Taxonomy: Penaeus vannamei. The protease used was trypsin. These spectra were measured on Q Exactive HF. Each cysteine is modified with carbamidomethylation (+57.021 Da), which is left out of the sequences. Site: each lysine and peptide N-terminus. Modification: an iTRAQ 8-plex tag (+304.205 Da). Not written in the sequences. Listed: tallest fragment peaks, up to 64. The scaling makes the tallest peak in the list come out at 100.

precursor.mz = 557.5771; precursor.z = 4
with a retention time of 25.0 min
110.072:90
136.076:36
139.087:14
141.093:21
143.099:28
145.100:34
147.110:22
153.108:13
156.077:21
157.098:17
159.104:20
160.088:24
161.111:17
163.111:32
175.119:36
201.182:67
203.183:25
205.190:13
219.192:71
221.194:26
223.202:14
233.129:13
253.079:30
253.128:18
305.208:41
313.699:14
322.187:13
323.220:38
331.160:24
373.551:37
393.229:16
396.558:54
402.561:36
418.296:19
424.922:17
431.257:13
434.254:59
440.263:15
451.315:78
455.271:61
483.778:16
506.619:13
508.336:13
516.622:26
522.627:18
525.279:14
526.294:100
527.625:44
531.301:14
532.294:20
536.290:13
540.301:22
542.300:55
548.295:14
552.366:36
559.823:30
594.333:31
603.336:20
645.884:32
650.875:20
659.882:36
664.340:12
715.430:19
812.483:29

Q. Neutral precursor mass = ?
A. From (m/z − 1.00728) × 4 we get 2226.279 Da.

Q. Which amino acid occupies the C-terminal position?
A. Residue: lysine (K).

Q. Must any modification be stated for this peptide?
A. No, none to report.

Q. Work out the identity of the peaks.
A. 110.072 [imm H], 136.076 [imm Y], 373.551 [b4^3+], 402.561 [b5^3+], 434.254 [b1], 440.263 [b6^3+], 451.315 [y1], 455.271 [y5^2+], 552.366 [y2], 559.823 [b4^2+], 594.333 [b5-H2O^2+], 603.336 [b5^2+], 650.875 [b6-H2O^2+], 659.882 [b6^2+], 715.430 [y3], 812.483 [y4]

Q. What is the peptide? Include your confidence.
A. EHKDSLPPYTK 0.99

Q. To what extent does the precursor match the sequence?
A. Calculated m/z: 557.5767; error: +0.7 ppm.

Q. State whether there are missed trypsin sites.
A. missed=1; after K3.